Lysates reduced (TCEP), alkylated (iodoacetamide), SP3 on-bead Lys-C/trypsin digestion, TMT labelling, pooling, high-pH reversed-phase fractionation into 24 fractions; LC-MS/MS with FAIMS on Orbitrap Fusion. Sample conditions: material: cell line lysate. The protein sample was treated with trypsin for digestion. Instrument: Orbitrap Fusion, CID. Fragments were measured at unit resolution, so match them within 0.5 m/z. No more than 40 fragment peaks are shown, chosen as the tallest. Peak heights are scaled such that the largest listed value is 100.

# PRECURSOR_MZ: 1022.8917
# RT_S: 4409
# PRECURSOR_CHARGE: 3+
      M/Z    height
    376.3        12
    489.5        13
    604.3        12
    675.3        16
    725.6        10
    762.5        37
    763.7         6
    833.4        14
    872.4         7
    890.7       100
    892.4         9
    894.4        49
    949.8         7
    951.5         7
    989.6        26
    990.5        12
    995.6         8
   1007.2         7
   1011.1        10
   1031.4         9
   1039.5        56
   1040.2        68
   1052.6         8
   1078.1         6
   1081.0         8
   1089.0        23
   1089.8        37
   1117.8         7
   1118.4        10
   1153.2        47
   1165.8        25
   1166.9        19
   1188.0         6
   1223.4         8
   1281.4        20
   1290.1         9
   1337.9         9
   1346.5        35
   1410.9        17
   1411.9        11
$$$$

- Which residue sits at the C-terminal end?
  It is lysine (K).

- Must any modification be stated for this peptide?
  Yes (a TMT 6/10/11-plex tag on the N-terminus and a TMT 6/10/11-plex tag on K24).

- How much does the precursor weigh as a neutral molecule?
  3065.653 Da; that is (m/z − 1.00728) times 3.

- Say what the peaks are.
  376.3 is y1, 489.5 is y2, 604.3 is y3, 675.3 is y4, 725.6 is b5, 762.5 is y5, 833.4 is y6, 872.4 is y7-H2O, 890.7 is y7, 894.4 is y14^2 or b14^2, 951.5 is y15^2, 989.6 is y8, 990.5 is y8 isotope, 1039.5 is b16^2, 1052.6 is b8, 1089.0 is b17^2, 1117.8 is b18^2, 1153.2 is b19^2, 1165.8 is b9, 1166.9 is b9 isotope, 1223.4 is b21-H2O^2, 1290.1 is b22^2, 1346.5 is b23^2, 1410.9 is b11, 1411.9 is b11 isotope

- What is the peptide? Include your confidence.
  1) (tmt)-VVSPIIDVINMDNFQYVGASADLK(tmt): near certain